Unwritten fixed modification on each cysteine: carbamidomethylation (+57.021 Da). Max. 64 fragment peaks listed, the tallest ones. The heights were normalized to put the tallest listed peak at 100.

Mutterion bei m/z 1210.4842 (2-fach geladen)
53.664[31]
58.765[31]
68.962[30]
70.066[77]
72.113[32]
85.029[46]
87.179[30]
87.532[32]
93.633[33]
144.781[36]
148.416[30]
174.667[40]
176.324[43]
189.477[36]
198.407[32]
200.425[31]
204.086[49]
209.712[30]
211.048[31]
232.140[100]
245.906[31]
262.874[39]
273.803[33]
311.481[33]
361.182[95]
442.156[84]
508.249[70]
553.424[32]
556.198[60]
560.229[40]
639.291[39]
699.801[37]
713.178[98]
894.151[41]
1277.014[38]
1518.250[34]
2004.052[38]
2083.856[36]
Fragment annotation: 232.140 -> y2 +GR | 361.182 -> y3 +E | 508.249 -> y4 +F | 639.291 -> y5 +M | 442.156 -> int. PDND | 556.198 -> int. PDNDN | 70.066 -> immonium P
Plausible peptides: {"ISPDNDNPQYEDDDYMFEGR": "60%"}
Neutral mass: 2418.954 Da

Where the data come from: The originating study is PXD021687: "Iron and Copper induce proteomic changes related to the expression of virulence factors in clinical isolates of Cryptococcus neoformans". The sample analysed here came from Cryptococcus neoformans VNI. Recorded for this sample: strain: clinical isolate 2807 (VNI); material: cytoplasmic protein extract of yeast cells; medium: minimal medium. Proteins were proteolysed with trypsin. Instrument for these spectra: Q Exactive HF.